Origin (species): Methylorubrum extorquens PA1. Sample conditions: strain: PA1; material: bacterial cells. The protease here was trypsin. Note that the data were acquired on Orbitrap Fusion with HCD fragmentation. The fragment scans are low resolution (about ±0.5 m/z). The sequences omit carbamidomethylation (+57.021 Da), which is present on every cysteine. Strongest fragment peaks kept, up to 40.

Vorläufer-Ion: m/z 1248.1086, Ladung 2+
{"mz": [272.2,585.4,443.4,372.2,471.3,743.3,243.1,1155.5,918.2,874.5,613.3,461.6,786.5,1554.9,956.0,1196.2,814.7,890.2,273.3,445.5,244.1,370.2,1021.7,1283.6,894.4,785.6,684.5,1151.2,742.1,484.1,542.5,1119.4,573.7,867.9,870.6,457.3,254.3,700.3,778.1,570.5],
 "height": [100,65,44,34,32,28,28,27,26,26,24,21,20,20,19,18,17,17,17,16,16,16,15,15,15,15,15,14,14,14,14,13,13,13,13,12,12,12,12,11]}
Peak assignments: 243.1 -> b2; 254.3 -> y2-H2O; 272.2 -> y2; 370.2 -> y3-NH3; 372.2 -> b3; 443.4 -> a4; 471.3 -> b4; 542.5 -> a5; 570.5 -> b5; 585.4 -> y5; 743.3 -> y7; 778.1 -> y16++; 785.6 -> a7; 1021.7 -> b9-NH3; 1554.9 -> y16
Shortlist:
#1 IEEVVGWQPGTEGGALEGTPTDPR, fairly high
Modifications: none | Calculated mass: 2494.1976 Da | Precursor mass error: +2.0 ppm | Cleavages seen: 8 of 23 | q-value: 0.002 | Measured neutral mass: 2494.203 Da